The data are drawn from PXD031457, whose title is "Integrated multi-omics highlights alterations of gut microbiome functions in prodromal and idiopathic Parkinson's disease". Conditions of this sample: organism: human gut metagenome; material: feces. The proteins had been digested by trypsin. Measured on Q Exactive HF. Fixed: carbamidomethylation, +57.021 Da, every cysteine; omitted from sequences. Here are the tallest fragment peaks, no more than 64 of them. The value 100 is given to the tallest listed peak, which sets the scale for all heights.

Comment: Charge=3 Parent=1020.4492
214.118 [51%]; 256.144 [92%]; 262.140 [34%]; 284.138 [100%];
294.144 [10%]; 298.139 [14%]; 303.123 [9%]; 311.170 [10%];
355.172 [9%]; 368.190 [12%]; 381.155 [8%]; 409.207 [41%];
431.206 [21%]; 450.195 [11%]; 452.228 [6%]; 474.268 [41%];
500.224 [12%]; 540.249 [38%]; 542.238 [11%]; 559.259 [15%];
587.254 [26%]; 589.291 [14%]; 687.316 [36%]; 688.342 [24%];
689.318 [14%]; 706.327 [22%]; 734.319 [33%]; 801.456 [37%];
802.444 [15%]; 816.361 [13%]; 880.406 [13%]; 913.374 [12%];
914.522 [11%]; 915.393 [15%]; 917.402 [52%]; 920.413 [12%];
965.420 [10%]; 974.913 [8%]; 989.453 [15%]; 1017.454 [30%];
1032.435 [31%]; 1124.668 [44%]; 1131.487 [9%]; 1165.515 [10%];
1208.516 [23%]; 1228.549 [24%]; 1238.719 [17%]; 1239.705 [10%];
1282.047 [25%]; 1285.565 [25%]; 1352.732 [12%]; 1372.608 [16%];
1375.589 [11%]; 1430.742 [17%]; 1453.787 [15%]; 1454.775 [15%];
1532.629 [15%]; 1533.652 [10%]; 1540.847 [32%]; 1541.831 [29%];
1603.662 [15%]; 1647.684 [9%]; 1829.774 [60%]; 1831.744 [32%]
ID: VNPWFSSQFHPEACSGPVDTEFMFDK [confident]
Modifications: only the fixed ones | Elemental formula: C139H191N33O42S2 | Calculated mass: 3058.3266 Da | Mass error: -0.3 ppm | Intensity explained: 42% | Bonds covered: 18 of 25 | Residues whose order the peaks leave open: V1-N2, S6-H10, P11-E12, D25-K26
Labelled peaks: 1829.774 is y16; 917.402 is y7; 214.118 is b2; 409.207 is y3; 540.249 is y4; 687.316 is y5; 262.140 is y2; 1032.435 is y8; 1282.047 is y22++; 1285.565 is y11; 1228.549 is y10; 1208.516 is y21++; 431.206 is internal PWF; 1372.608 is y12; 915.393 is y16++; 1532.629 is y13; 1603.662 is y14; 298.139 is internal PEA; 816.361 is y6; 500.224 is internal SQFH; 450.195 is y7-H2O++; 311.170 is b3; 294.144 is b3-NH3; 1131.487 is y9; 974.913 is y17-H2O++